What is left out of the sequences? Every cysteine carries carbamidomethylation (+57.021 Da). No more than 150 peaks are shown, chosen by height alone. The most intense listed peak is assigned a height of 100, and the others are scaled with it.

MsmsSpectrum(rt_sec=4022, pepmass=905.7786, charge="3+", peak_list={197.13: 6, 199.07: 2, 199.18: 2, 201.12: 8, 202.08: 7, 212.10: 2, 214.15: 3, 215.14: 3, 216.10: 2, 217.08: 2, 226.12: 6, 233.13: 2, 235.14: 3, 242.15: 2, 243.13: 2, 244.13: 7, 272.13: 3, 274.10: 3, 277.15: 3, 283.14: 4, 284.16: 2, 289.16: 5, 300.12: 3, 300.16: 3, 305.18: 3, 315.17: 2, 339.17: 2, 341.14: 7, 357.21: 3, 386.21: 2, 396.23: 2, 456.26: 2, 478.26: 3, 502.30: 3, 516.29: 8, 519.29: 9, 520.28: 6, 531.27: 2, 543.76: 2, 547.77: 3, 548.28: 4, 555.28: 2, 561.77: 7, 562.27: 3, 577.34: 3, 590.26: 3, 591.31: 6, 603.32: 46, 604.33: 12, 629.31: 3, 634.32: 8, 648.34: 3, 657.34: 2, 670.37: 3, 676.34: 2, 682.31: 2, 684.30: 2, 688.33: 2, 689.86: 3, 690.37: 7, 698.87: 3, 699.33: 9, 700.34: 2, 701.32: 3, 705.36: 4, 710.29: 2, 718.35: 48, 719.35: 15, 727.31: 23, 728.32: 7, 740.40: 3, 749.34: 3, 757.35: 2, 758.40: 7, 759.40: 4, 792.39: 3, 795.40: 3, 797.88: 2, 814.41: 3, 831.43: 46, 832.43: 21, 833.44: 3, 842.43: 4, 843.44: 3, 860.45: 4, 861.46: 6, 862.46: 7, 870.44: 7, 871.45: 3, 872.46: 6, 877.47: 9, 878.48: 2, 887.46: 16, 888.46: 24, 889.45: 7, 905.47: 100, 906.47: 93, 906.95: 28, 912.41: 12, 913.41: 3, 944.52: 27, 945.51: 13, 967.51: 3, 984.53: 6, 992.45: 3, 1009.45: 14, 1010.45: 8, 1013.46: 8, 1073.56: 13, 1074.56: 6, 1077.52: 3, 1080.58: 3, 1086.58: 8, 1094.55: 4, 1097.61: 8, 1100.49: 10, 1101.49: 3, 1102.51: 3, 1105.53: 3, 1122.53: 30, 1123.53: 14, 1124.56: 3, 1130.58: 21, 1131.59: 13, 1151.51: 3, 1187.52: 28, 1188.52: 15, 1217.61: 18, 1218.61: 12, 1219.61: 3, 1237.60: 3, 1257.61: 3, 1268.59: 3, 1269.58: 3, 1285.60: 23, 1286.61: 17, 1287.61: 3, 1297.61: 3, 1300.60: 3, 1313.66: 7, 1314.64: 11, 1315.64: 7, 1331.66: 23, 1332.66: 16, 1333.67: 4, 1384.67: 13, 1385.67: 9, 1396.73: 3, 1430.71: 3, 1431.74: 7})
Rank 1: AEQNFHPANLYVNSGELLDSNINR
Confidence: 99%
Molecular formula: C117H179N35O40; Share of listed intensity explained: 46%; Bonds covered: 15 of 23; Stretches of unproven order: A1-F5, P7-N9, N21-I22, N23-R24
Peak labels: 289.16 is y2 | 516.29 is y4 | 603.32 is y5 | 718.35 is y6 | 831.43 is y7 | 944.52 is y8 | 1073.56 is y9 | 1130.58 is y10 | 1217.61 is y11 | 1331.66 is y12 | 1430.71 is y13 | 590.26 is b5 | 727.31 is b6 | 1009.45 is b9 | 1122.53 is b10 | 561.77 is b10++ | 1285.60 is b11 | 1384.67 is b12 | 272.13 is y2-NH3 | 701.32 is y6-NH3 | 814.41 is y7-NH3 | 1313.66 is y12-H2O | 1314.64 is y12-NH3 | 710.29 is b6-NH3 | 1268.59 is b11-NH3 | 1257.61 is a11 | 202.08 is internal NS | 215.14 is internal EL-CO | 243.13 is internal EL | 274.10 is internal SGE | 277.15 is internal LY | 283.14 is internal PAN | 300.16 is internal GEL | 315.17 is internal SNI | 396.23 is internal PANL | 562.27 is b10++ M+1 | 719.35 is y6 M+1 | 832.43 is y7 M+1 | 833.44 is y7 M+2 | 1010.45 is b9 M+1 | 1074.56 is y9 M+1 | 1123.53 is b10 M+1 | 1131.59 is y10 M+1 | 1218.61 is y11 M+1 | 1219.61 is y11 M+2 | 1286.61 is b11 M+1 | 1287.61 is b11 M+2 | 1315.64 is y12-NH3 M+1 | 1332.66 is y12 M+1 | 1333.67 is y12 M+2 | 1385.67 is b12 M+1

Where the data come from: The sample analysed here came from Dreissena polymorpha. Enzyme used for proteolysis: trypsin. The mass spectrometer used for acquisition was Q Exactive.